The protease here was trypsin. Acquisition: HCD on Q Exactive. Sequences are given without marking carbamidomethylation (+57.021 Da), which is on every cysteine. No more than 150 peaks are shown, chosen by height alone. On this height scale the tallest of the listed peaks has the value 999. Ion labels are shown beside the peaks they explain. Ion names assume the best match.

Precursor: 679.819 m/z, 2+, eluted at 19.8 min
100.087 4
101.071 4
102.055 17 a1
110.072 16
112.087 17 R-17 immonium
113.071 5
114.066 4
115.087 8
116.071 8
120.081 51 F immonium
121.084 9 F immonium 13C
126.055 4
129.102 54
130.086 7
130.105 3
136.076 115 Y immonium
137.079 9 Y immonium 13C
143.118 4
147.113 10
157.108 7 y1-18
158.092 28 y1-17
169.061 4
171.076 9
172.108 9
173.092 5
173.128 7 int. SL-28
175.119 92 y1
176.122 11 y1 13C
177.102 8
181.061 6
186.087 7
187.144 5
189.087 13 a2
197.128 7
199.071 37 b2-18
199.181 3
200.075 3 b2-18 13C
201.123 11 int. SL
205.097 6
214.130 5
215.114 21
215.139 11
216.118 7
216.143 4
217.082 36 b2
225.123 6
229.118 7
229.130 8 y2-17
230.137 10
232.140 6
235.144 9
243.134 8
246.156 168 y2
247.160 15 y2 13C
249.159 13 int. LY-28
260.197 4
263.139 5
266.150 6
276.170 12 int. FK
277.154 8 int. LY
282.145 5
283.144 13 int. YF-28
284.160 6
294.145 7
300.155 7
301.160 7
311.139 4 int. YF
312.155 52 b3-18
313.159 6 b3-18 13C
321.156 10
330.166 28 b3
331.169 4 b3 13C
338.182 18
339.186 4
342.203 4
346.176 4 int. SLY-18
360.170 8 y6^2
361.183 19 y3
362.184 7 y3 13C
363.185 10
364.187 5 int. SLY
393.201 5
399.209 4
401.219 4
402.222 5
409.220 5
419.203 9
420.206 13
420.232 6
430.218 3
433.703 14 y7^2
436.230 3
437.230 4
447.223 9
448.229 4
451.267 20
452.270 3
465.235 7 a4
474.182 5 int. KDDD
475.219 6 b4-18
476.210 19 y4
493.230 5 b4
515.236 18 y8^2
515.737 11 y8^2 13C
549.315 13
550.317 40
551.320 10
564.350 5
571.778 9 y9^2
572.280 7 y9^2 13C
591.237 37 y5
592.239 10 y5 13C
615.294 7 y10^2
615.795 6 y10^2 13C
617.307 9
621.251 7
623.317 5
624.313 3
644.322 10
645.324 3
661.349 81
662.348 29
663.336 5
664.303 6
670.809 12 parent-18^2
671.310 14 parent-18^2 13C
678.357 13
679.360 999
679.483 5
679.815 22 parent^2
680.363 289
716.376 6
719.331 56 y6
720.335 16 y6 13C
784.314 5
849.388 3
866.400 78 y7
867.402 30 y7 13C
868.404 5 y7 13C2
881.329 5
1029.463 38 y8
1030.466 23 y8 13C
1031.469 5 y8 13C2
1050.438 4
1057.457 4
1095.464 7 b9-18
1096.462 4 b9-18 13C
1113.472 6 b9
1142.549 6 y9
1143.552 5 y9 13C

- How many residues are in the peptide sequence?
  11 residues long.

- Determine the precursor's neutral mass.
  The neutral mass is 1357.623 Da, from (m/z − 1.00728) × 2.

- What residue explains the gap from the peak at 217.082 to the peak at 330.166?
  Gap 113.084: leucine or isoleucine (L/I), residue mass 113.084.

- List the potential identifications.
  ESLYFKDDDAR [0.99]

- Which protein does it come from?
  PDZ domain-containing protein (Cst_c07760, L7VIA5, Thermoclostridium stercorarium), residues 106 to 116.

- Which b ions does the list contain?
  b2, b3, b4 and b9.